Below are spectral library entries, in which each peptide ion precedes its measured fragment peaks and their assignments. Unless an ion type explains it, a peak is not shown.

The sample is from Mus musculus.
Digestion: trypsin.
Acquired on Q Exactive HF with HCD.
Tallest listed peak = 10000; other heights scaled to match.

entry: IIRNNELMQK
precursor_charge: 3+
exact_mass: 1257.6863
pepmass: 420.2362
mz_array: [129.102, 147.113, 573.308, 258.144, 130.087, 740.402, 199.181, 104.053, 611.365, 406.212, 102.055, 564.796, 516.767, 101.071, 519.300, 514.236, 275.172, 257.162, 712.409, 723.373, 227.176]
intensity_array: [10000, 7896, 6548, 5845, 5708, 5610, 5112, 4153, 4053, 3889, 3645, 3591, 3457, 3301, 3208, 3069, 2952, 2416, 1810, 1425, 1208]
ann: ["y1-H2O", "y1", "y9^2+", "y2-NH3", "y1-NH3", "b6", "a2", "imm(M)", "b5", "y3", "imm(E)", "y9-NH3^2+", "y8^2+", "imm(Q)", "y4", "internal-RNNE", "y2", "y2-H2O", "a6", "b6-NH3", "b2"]
Confidence in the match: confident, 99%

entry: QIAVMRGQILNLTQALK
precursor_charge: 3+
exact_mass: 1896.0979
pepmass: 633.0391
mz_array: [828.486, 627.037, 214.155, 147.113, 787.465, 867.450, 129.102, 743.431, 560.340, 792.966, 900.555, 130.086, 980.537, 260.196, 603.842, 224.138, 101.071, 242.149, 756.416, 473.229, 673.424, 296.161, 331.234, 660.380, 143.118, 710.909, 490.277, 228.134, 225.123, 819.970, 171.113]
intensity_array: [10000, 7637, 5518, 5020, 3926, 3481, 3303, 2815, 2468, 2341, 2218, 2194, 2175, 1892, 1876, 1849, 1812, 1613, 1399, 1389, 1375, 1249, 1239, 1187, 1067, 1061, 1017, 967, 825, 823, 812]
ann: ["y15^2+", "precursor-H2O^3+", "a2", "y1", "y7", "b8-NH3", "y1-H2O", "y13^2+", "y5", "y14^2+", "y8", "y1-NH3", "b9-NH3", "y2", "b11-H2O^2+", "b2-H2O", "a1", "b2", "b7", "internal-MRGQ", "y6", "b3-NH3", "y3", "b12-H2O^2+", "internal-AV-CO", "b13-H2O^2+", "b9-H2O^2+", "internal-LN", "b2-NH3", "y15-NH3^2+", "internal-AV"]
Confidence in the match: confident, 99%

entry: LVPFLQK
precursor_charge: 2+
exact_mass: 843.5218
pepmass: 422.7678
mz_array: [185.165, 632.377, 120.081, 147.113, 129.102, 316.692, 130.086, 388.255, 535.326, 213.159, 275.172, 358.212, 258.145, 486.268, 257.161]
intensity_array: [10000, 6187, 5747, 4670, 4419, 4290, 2795, 2369, 2095, 1951, 1721, 1573, 1377, 1145, 895]
ann: ["a2", "y5", "imm(F)", "y1", "y1-H2O", "y5^2+", "y1-NH3", "y3", "y4", "b2", "y2", "internal-PFL", "y2-NH3", "internal-PFLQ", "y2-H2O"]
Confidence in the match: fairly confident, 95%

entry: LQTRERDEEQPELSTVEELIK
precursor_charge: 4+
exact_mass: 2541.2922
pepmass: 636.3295
mz_array: [643.309, 756.356, 631.365, 579.279, 918.512, 730.435, 813.399, 147.113, 812.899, 831.485, 227.102, 129.102, 1031.597, 429.208, 173.128, 450.239, 130.086, 101.071, 199.108, 187.144, 502.325, 799.397, 201.123, 856.915, 358.161, 372.177, 260.197, 856.415, 747.837, 230.114, 373.281, 906.945, 259.093, 471.246, 325.187]
intensity_array: [10000, 8633, 2371, 2142, 2065, 1849, 1707, 1595, 1514, 1378, 1285, 1100, 956, 882, 812, 740, 733, 729, 724, 702, 668, 656, 637, 598, 545, 542, 522, 453, 439, 402, 393, 371, 370, 343, 336]
ann: ["b10^2+", "b12^2+", "y5", "b9^2+", "y8", "y6", "b13^2+ isotope", "y1", "b13^2+", "y7", "internal-PE", "y1-H2O", "y9", "b10^3+", "internal-LS-CO", "b7^2+", "y1-NH3", "imm(Q)", "internal-PE-CO", "y3^2+", "y4", "b20^3+", "internal-LS", "b14^2+ isotope", "internal-VEE", "internal-EEL", "y2", "b14^2+", "b12-NH3^2+", "internal-QT", "y3", "b15^2+", "internal-EE", "internal-VEEL", "b3-H2O"]
Confidence in the match: confident, 98%